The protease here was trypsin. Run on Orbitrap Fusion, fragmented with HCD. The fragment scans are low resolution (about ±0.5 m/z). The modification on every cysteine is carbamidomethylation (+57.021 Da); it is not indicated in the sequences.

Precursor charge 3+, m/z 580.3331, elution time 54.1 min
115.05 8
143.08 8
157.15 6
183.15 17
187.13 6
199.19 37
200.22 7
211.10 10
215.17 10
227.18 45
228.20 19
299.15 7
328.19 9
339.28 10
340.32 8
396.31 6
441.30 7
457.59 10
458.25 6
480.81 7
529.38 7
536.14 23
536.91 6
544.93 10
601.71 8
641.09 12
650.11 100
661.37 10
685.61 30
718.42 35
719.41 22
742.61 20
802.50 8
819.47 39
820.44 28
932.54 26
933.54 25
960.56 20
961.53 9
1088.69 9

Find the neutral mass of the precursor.
1737.977 Da = 3 × (m/z − 1.00728).

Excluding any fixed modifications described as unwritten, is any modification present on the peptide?
No, none.

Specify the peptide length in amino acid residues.
Number of residues: 17.

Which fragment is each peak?
  115.05 a(2)
  143.08 b(2)
  157.15 y(1)-H2O
  441.30 b(5)
  457.59 y(13)³⁺
  480.81 y(9)²⁺
  529.38 y(4)
  544.93 y(10)²⁺
  601.71 y(11)²⁺
  641.09 y(12)-H2O²⁺
  650.11 y(12)²⁺
  685.61 y(13)²⁺
  742.61 y(14)²⁺
  802.50 y(7)
  960.56 y(9)
  961.53 y(9) 13C
  1088.69 y(10)

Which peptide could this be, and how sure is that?
AAINAPIQGTSADIIKR
Probability correct: 99%
Competing matches: none found

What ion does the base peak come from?
The signal at m/z 650.11 corresponds to y(12)²⁺, namely the last 12 residues (PIQGTSADIIKR), charge 2+.

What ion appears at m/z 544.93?
The signal at m/z 544.93 is annotated y(10)²⁺: the last 10 residues (QGTSADIIKR), charge 2+.

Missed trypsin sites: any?
1 skipped, after K16.